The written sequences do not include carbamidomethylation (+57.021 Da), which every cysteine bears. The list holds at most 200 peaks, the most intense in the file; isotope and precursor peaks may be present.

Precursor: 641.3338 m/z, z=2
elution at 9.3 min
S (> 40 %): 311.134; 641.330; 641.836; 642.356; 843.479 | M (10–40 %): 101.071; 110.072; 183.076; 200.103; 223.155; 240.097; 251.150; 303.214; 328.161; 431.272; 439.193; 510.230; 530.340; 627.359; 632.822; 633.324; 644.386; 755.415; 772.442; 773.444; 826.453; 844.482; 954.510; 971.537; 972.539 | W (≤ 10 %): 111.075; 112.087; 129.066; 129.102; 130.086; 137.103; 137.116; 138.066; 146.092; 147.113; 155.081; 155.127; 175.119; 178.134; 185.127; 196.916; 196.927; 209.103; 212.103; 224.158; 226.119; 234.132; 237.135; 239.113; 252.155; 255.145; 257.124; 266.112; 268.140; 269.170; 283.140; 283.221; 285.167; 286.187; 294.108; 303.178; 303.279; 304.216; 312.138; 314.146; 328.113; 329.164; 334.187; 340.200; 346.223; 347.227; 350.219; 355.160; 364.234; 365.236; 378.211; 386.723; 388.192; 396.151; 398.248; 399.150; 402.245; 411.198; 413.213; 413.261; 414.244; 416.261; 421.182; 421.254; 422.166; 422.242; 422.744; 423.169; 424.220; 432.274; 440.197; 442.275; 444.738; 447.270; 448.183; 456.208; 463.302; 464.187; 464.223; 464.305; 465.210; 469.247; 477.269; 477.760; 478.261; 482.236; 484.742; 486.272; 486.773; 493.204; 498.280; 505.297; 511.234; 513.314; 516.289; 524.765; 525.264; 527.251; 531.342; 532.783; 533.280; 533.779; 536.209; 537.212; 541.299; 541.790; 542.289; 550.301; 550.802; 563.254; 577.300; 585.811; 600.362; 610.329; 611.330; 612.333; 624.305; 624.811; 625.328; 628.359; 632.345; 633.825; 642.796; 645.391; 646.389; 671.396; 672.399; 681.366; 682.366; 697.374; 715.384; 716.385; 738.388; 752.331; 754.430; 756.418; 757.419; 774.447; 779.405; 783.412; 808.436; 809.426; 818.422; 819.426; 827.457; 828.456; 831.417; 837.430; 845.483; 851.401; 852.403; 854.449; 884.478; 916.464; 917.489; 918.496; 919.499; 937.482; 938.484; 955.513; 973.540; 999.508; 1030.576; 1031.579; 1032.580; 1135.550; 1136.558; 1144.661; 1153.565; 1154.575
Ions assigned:
- 147.113: y1
- 303.214: y2
- 431.272: y3
- 530.340: y4
- 644.386: y5
- 772.442: y6
- 386.723: y6^2+
- 843.479: y7
- 422.242: y7^2+
- 971.537: y8
- 486.272: y8^2+
- 550.301: y9^2+
- 183.076: b2
- 311.134: b3
- 439.193: b4
- 510.230: b5
- 752.331: b7
- 851.401: b8
- 1135.550: b10
- 129.102: y1-H2O
- 130.086: y1-NH3
- 286.187: y2-NH3
- 413.261: y3-H2O
- 414.244: y3-NH3
- 513.314: y4-NH3
- 627.359: y5-NH3
- 755.415: y6-NH3
- 378.211: y6-NH3^2+
- 826.453: y7-NH3
- 954.510: y8-NH3
- 477.760: y8-NH3^2+
- 541.790: y9-NH3^2+
- 294.108: b3-NH3
- 421.182: b4-H2O
- 422.166: b4-NH3
- 493.204: b5-NH3
- 155.081: a2
- 283.140: a3
- 411.198: a4
- 482.236: a5
- 632.822: p-NH3^2+
- 200.103: int. AQ
- 257.124: int. QQ
- 285.167: int. QR
- 314.146: int. AQN
- 328.161: int. AQQ
- 413.213: int. AQNV
- 498.280: int. NVQR
- 101.071: Q immonium
- 112.087: R-NH3 immonium
- 304.216: y2 iso1
- 312.138: b3 iso1
- 329.164: int. AQQ iso1
- 422.744: y7^2+ iso1
- 423.169: b4-NH3 iso1
- 432.274: y3 iso1
- 440.197: b4 iso1
- 478.261: y8-NH3^2+ iso1
- 486.773: y8^2+ iso1
- 511.234: b5 iso1
- 531.342: y4 iso1
- 542.289: y9-NH3^2+ iso1
- 550.802: y9^2+ iso1
- 628.359: y5-NH3 iso1
- 633.324: p-NH3^2+ iso1
- 633.825: p-NH3^2+ iso2
- 645.391: y5 iso1
- 646.389: y5 iso2
- 756.418: y6-NH3 iso1
- 757.419: y6-NH3 iso2
- 773.444: y6 iso1
- 774.447: y6 iso2
- 827.457: y7-NH3 iso1
- 828.456: y7-NH3 iso2
- 844.482: y7 iso1
- 845.483: y7 iso2
- 852.403: b8 iso1
- 955.513: y8-NH3 iso1
- 972.539: y8 iso1
- 973.540: y8 iso2
First choice: (pyro)-QAQQAQNVQRK
P(correct): 0.99
Mods: cyclisation to pyroglutamate on the N-terminus; Formula: C52H88N20O18; Precursor error: -4.3 ppm; Bond coverage: 9 of 10; Source protein: Suppressor of SWI4 1 homolog (PPAN, Q9NQ55); Species: Homo sapiens; Observed mass: 1280.653 Da; Residues whose order the peaks leave open: Q1-A2

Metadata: The material is from Homo sapiens. Conditions of this sample: strain: HEK293; material: cells; extract: total proteome; method: SILAC labelling; fraction: 08. The proteins underwent trypsin digestion. The experiment used HCD for fragmentation.